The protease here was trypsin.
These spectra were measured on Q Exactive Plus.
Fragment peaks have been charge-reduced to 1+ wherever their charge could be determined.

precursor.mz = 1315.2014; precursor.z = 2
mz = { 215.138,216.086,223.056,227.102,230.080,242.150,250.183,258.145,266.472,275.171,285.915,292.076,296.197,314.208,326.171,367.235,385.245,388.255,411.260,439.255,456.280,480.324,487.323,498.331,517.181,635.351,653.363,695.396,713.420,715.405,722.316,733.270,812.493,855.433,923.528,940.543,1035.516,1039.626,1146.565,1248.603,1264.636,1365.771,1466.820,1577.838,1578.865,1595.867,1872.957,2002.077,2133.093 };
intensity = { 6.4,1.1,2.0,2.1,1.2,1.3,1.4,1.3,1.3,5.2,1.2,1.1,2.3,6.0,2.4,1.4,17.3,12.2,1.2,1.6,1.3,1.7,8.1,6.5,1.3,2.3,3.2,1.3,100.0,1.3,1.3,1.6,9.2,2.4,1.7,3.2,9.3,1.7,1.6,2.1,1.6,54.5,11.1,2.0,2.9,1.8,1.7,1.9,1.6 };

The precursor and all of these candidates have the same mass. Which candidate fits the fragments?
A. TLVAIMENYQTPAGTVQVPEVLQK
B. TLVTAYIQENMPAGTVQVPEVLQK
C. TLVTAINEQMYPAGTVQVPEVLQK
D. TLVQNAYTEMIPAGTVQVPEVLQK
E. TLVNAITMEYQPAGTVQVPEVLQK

TLVAIMENYQTPAGTVQVPEVLQK (A). Matched b and y ion counts: 15 for A, 11 for B, 11 for C, 11 for D and 11 for E.

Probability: 0.99
Interpreted peaks:
275.171 y2 +QK
388.255 y3 +L
487.323 y4 +V
713.420 y6 +PE
812.493 y7 +V
940.543 y8 +Q
1039.626 y9 +V
1365.771 y13
1466.820 y14 +T
215.138 b2 +TL
314.208 b3 +V
385.245 b4 +A
498.331 b5 +I
1035.516 b9
1264.636 b11 +QT
258.145 y2-NH3
923.528 y8-NH3
1577.838 y15-NH3
296.197 b3-H2O
367.235 b4-H2O
480.324 b5-H2O
855.433 b8-NH3
227.102 internal-PE
242.150 internal-LQ
326.171 internal-VPE
439.255 internal-PEVL